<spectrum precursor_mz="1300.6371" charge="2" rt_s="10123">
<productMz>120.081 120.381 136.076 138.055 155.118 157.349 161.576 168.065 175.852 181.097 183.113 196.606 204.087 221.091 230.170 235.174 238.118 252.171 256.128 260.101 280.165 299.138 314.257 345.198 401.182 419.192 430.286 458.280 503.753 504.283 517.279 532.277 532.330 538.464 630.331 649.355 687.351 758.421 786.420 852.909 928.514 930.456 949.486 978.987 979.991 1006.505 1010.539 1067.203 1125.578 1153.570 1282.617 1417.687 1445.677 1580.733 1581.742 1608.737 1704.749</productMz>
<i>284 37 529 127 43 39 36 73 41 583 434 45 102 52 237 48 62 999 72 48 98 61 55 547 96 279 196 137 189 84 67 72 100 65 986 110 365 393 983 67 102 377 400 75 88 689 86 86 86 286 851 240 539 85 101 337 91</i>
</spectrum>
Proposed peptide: (tmt)-DLGDGVYGFEYYPM(ox)VPGTYIV (toss-up, 60%); alternatively (tmt)-DLGDGVYGFEYYP(ox)MVPGTYIV (long shot, 15%); alternatively (tmt)-DLGDGVYGFEYYPMVP(ox)GTYIV (long shot, 10%)
Same sequence; the site is what is uncertain.
Source protein: Filamin-A (FLNA, P21333)
Explained peaks (top candidate): 120.081 imm. F, 136.076 imm. Y, 221.091 YG internal, 230.170 whole tag, 238.118 PGT-H2O internal, 256.128 PGT internal, 345.198 b1+, 401.182 M(ox)VPG internal, 419.192 PGTY internal, 430.286 a2+, 458.280 b2+, 532.277 PGTYI internal, 630.331 b4+, 649.355 y6+, 687.351 b5+, 758.421 a6+, 786.420 b6+, 928.514 y9-CH4SO+, 949.486 b7+, 1006.505 b8+, 1125.578 a9+, 1153.570 b9+, 1282.617 b10+, 1417.687 a11+, 1445.677 b11+, 1608.737 b12+

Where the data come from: Taxonomy: Homo sapiens. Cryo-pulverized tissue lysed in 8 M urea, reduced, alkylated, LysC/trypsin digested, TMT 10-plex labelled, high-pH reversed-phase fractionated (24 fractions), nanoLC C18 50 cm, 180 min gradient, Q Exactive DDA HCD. The digesting enzyme was trypsin. Instrument: Q Exactive, HCD.